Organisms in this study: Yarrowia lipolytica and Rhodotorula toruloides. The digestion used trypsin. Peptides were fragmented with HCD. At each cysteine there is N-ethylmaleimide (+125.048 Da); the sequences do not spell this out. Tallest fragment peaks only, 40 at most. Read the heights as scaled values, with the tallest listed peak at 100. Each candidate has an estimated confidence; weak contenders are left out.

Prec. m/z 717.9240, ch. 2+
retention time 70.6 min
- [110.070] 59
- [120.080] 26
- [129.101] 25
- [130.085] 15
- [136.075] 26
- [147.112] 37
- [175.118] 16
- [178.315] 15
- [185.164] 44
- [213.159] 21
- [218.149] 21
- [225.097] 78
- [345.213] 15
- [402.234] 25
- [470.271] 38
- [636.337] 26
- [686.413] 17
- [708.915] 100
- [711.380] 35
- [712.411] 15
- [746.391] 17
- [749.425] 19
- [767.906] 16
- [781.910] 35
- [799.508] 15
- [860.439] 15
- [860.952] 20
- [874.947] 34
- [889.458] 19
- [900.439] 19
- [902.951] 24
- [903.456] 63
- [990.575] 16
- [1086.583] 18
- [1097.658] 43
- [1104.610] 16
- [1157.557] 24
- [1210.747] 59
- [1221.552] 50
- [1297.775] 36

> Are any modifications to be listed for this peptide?
No, none to report.

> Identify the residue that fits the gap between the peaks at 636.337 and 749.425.
The gap amounts to 113.088; the matching residue is leucine or isoleucine (L/I) at residue mass 113.084.

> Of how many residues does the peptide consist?
A total of 13 residues.

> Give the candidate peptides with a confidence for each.
HSIGQILLQNLAK (confidence 0.99)

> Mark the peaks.
110.07 immonium H
129.10 y1-H2O
130.09 y1-NH3
147.11 y1
218.15 y2
225.10 b2
636.34 b6
686.41 y6
708.92 prec-H2O²⁺
749.43 b7
799.51 y7
990.58 b9
1097.66 y10
1104.61 b10
1210.75 y11
1297.78 y12

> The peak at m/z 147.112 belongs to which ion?
Peak m/z 147.112 -> y1: the last residue (K), charge 1+.

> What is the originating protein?
Peptidyl-tRNA hydrolase-domain containing protein (AAT19DRAFT_14397, A0A2T0ABL1, Rhodotorula toruloides), residues 30 to 42; it is shared, with other genes numbering 2.

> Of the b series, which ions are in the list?
b2, b6, b7, b9 and b10.